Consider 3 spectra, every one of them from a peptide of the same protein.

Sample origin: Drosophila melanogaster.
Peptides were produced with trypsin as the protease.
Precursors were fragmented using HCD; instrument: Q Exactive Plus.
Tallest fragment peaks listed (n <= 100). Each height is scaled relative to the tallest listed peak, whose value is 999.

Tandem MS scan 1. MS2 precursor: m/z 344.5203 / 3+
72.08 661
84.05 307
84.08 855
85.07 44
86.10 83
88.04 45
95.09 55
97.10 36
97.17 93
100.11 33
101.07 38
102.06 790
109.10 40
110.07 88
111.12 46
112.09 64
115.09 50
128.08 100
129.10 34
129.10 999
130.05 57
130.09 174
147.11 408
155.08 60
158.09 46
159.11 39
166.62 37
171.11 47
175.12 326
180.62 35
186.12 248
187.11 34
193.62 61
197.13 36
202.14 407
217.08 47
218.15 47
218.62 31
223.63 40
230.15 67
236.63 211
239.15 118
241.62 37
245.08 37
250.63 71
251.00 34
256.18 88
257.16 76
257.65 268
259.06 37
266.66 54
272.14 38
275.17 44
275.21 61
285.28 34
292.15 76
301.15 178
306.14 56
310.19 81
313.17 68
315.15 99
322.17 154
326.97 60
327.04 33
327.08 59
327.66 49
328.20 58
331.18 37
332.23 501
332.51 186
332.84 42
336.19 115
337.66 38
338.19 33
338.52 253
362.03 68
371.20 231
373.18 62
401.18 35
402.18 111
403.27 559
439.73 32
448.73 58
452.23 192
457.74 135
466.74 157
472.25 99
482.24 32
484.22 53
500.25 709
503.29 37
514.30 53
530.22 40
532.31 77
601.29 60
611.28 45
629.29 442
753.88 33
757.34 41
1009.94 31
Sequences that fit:
1. VRDEEAGKK | 99%
Identified fragments:
72.08 V immonium
84.05 E-H2O immonium
84.08 K-NH3 immonium
88.04 D immonium
102.06 E immonium
112.09 R-NH3 immonium
129.10 y1-H2O
130.09 y1-NH3
147.11 y1
166.62 y3++
186.12 int(GK)
193.62 y4-NH3++
202.14 y4++
217.08 int(DE-CO)
239.15 b2-NH3
241.62 b4-H2O++
245.08 int(DE)
250.63 b4++
256.18 b2
257.16 int(AGK)
257.65 y5-H2O++
266.66 y5++
272.14 int(RD)
275.21 y2
306.14 b5-H2O++
315.15 b5++
322.17 y6-H2O++
331.18 y6++
332.23 y3
338.52 precursor-H2O+++
371.20 b3
401.18 int(RDE)
403.27 y4
457.74 y8-H2O++
466.74 y8++
472.25 a4
482.24 b4-H2O
500.25 b4
514.30 y5-H2O
530.22 int(RDEE)
532.31 y5
601.29 a5
611.28 b5-H2O
629.29 b5
757.34 b7

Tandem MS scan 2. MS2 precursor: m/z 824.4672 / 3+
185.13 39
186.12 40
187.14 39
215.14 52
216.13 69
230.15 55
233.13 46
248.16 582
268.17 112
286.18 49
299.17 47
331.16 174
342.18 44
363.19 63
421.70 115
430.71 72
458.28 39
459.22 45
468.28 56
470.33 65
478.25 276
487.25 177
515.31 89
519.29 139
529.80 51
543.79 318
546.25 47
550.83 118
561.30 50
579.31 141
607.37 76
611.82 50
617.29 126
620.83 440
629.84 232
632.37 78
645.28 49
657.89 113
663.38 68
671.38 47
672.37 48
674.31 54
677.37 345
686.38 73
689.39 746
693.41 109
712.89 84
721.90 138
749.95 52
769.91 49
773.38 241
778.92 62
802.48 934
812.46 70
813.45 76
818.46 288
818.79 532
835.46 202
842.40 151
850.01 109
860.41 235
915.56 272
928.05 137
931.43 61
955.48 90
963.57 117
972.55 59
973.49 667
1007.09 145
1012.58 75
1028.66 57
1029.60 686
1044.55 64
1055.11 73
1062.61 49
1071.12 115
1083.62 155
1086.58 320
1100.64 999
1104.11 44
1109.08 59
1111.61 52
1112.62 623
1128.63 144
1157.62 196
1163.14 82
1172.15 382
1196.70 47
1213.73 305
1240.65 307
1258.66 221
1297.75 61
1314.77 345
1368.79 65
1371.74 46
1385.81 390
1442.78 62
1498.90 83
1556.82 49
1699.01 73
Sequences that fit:
1. KSDQSAGVSLIATIANILGLRDTK | 99%
Identified fragments:
185.13 int(IA)
187.14 int(TI-CO)
215.14 int(TI)
216.13 b2
230.15 y2-H2O
248.16 y2
268.17 int(IAT-H2O)
286.18 int(IAT)
299.17 int(IAN)
331.16 b3
363.19 y3
421.70 b9-H2O++
430.71 b9++
458.28 y8++
459.22 b4
478.25 b10-H2O++
487.25 b10++
515.31 y9++
519.29 y4
543.79 b11++
546.25 b5
550.83 y10++
579.31 b12++
607.37 y11++
617.29 b6
620.83 b13-H2O++
629.84 b13++
632.37 y5
657.89 y12++
671.38 y6-H2O
672.37 y6-NH3
674.31 b7
677.37 b14-H2O++
686.38 b14++
689.39 y6
693.41 y13++
712.89 b15-H2O++
721.90 b15++
749.95 y14++
769.91 b16-H2O++
773.38 b8
778.92 b16++
802.48 y7
818.46 precursor-H2O+++
818.79 precursor-NH3+++
835.46 b17++
842.40 b9-H2O
850.01 y16++
860.41 b9
915.56 y8
928.05 y18++
955.48 b10-H2O
963.57 y19++
973.49 b10
1007.09 y20++
1012.58 y9-NH3
1029.60 y9
1055.11 b21++
1062.61 y21-NH3++
1071.12 y21++
1083.62 y10-NH3
1086.58 b11
1100.64 y10
1104.11 b22-NH3++
1112.62 b22++
1128.63 y22++
1157.62 b12
1163.14 b23++
1172.15 y23++
1196.70 y11-NH3
1213.73 y11
1240.65 b13-H2O
1258.66 b13
1297.75 y12-NH3
1314.77 y12
1368.79 y13-NH3
1371.74 b14
1385.81 y13
1442.78 b15
1498.90 y14
1556.82 b16
1699.01 y16

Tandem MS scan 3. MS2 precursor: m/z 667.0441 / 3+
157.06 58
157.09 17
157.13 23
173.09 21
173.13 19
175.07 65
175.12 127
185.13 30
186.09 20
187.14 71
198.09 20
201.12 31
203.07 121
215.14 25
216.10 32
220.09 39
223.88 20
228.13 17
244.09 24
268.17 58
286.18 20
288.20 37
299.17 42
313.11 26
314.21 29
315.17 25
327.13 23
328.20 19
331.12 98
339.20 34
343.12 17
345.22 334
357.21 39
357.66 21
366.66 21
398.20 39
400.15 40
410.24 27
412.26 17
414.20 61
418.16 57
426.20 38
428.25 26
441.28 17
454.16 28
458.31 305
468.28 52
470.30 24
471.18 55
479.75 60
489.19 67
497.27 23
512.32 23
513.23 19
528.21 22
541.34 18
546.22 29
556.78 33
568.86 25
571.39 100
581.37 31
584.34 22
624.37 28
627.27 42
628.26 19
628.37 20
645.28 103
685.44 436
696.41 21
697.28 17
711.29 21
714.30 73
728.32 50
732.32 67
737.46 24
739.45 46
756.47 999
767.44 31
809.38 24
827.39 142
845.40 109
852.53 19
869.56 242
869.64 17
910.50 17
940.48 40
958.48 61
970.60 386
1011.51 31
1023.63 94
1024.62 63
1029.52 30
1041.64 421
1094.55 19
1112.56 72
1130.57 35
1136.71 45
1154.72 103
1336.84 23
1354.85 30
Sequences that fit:
1. SDQSAGVSLIATIANILGLR | 99%
Identified fragments:
157.13 int(IA-CO)
173.09 int(AT)
173.13 int(SL-CO)
175.07 a2
175.12 y1
185.13 int(IA)
186.09 int(AN)
187.14 int(TI-CO)
198.09 int(QS-H2O)
201.12 int(SL)
203.07 b2
215.14 int(TI)
216.10 int(QS)
228.13 int(NI)
244.09 int(DQ)
268.17 int(IAT-H2O)
286.18 int(IAT)
288.20 y2
299.17 int(IAN)
313.11 b3-H2O
314.21 int(SLI)
315.17 int(SAGV)
328.20 y3-NH3
331.12 b3
345.22 y3
357.21 int(GVSL)
400.15 b4-H2O
412.26 int(IANI)
418.16 b4
441.28 y4-NH3
458.31 y4
471.18 b5-H2O
489.19 b5
512.32 y10-H2O++
528.21 b6-H2O
546.22 b6
568.86 y11-H2O++
571.39 y5
627.27 b7-H2O
645.28 b7
685.44 y6
714.30 b8-H2O
732.32 b8
739.45 y7-NH3
756.47 y7
827.39 b9-H2O
845.40 b9
852.53 y8-NH3
869.56 y8
940.48 b10-H2O
958.48 b10
970.60 y9
1011.51 b11-H2O
1023.63 y10-H2O
1024.62 y10-NH3
1029.52 b11
1041.64 y10
1112.56 b12-H2O
1130.57 b12
1136.71 y11-H2O
1154.72 y11
1336.84 y13-H2O
1354.85 y13

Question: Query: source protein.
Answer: Fatty acid synthase (FASN1, B7Z001).